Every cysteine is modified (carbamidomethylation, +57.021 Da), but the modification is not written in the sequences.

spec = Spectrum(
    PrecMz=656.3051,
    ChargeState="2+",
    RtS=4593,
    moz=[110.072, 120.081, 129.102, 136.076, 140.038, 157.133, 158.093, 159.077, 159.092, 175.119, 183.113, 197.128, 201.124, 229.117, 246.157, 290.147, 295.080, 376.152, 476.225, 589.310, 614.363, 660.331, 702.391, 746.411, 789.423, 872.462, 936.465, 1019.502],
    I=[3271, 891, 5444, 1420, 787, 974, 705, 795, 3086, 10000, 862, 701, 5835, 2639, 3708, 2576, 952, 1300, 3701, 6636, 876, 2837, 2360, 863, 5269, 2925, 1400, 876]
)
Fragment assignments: y1 175.119, y2 290.147, y3 476.225, y4 589.310, y5 702.391, y6 789.423, y7 936.465, b2 229.117, b3 376.152, y1-NH3 158.093, y7-CH4SO 872.462, y8-CH4SO 1019.502, a2 201.124, int. M[+15.9949]M[+15.9949] 295.080, imm(W) 159.092
Assignment: DLM[+15.9949]M[+15.9949]SILWDR (confident)
Modifications: oxidation on M3 and oxidation on M4 | Elemental formula: C56H90N14O18S2 | Monoisotopic mass: 1310.5999 Da | Bond coverage: 8 of 9 | Measured neutral mass: 1310.596 Da | Order not shown by the fragments: D1-L2

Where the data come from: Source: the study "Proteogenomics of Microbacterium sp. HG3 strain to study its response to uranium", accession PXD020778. Source species: Microbacterium sp. Sample conditions: strain: HG3. The digestion used trypsin. Instrument = Q Exactive HF.